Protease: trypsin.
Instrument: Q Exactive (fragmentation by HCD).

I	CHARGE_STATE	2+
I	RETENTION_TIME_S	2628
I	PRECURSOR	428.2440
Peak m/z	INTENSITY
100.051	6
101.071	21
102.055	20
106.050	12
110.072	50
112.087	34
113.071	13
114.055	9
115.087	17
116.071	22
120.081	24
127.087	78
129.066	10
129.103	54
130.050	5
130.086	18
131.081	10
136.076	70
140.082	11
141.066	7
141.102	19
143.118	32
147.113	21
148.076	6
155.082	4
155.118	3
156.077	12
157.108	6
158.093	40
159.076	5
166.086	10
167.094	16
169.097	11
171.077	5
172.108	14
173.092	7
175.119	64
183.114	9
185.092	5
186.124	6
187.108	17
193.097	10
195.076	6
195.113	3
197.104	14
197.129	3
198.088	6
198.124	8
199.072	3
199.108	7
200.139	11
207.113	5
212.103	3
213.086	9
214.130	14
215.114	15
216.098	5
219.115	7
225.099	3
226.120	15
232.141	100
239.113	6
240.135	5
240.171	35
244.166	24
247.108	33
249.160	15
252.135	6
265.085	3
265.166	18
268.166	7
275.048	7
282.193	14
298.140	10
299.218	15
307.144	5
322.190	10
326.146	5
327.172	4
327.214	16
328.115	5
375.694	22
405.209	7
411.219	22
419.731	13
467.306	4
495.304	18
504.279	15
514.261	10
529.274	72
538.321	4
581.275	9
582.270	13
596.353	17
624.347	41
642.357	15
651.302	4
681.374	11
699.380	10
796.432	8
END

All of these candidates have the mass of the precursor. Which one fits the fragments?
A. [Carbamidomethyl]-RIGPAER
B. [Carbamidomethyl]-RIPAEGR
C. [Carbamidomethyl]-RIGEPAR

[Carbamidomethyl]-RIPAEGR, listed as B. Number of matched b and y ions: 6 for A, 9 for B and 6 for C.

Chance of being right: 0.85
Fragment annotation: y_2+ = 232.14; y_5+ = 529.27; y_1+ = 175.12; b_5+ = 624.35; y_1-NH3+ = 158.09; imm(R-NH3) = 112.09; imm(E) = 102.06; b_4+ = 495.30; a_5+ = 596.35; b_2+ = 327.21; a_2+ = 299.22; y_2-NH3+ = 215.11; y_6+ = 642.36; b_1+ = 214.13; p-NH3++ = 419.73; b_6+ = 681.37; internal-PAE = 298.14; y_1-H2O+ = 157.11; a_4+ = 467.31